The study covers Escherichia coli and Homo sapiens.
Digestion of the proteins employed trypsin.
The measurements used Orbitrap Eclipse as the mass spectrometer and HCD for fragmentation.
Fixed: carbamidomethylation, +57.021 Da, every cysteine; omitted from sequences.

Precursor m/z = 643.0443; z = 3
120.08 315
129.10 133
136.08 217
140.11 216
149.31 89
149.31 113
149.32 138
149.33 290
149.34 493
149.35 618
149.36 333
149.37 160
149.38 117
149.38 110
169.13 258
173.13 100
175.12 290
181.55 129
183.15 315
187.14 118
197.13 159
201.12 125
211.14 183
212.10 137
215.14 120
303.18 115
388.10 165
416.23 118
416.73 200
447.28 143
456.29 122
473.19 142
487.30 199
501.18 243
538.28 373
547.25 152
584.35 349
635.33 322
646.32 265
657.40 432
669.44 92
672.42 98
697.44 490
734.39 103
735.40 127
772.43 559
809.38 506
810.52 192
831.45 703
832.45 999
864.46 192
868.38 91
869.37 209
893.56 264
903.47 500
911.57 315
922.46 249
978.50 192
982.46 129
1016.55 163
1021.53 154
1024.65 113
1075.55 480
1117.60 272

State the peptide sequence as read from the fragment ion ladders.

The precursor sits at m/z 643.0443 with charge 3+, so the neutral mass is 1926.111 Da.

From a start of water plus a proton (19.018), the y ions read from the C-terminal end:
y1 175.12: +156.10 = R
y2 303.18: +128.06 = Q
y(n) 487.30: +184.12 = a gap that fits A + L/I (order open)
y(n) 657.40: +170.10 = a gap that fits A + V, or G + L/I (order open)
y(n) 772.43: +115.03 = D
y(n) 903.47: +131.04 = M
y(n) 1016.55: +113.08 = L/I
y(n) 1117.60: +101.05 = T
From the final y ion to the full peptide (MH+): 809.52 = an unread stretch

b fragments, read from the N-terminus, starting with one proton (1.007):
b(n) 456.29: +455.28 = an unread stretch
b(n) 584.35: +128.06 = Q
b(n) 697.44: +113.09 = L/I
b(n) 810.52: +113.08 = L/I
b(n) 911.57: +101.05 = T
b(n) 1024.65: +113.08 = L/I

What the steps support is (455.28 Da)QLLTLMD(170.10 Da)(184.12 Da)QR; they leave the rest open. Mass does not tell L from I, so L stands for either.

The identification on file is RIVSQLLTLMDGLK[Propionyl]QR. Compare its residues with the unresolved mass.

Gap 455.28 -> RIVS (455.286)
Gap 170.10 -> GL (170.106)
Gap 184.12 -> K[Propionyl] (184.121)
The whole peptide comes to 1926.108 Da, against 1926.111 measured.

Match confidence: 0.90
Identified fragments: y1 at 175.12, y2 at 303.18, b8-H2O²⁺ at 447.28, b4 at 456.29, y3 at 487.30, b5 at 584.35, y5 at 657.40, a6 at 669.44, b6 at 697.44, y6 at 772.43, b7 at 810.52, b8-H2O at 893.56, y7 at 903.47, b8 at 911.57, y8 at 1016.55, b9 at 1024.65, y9 at 1117.60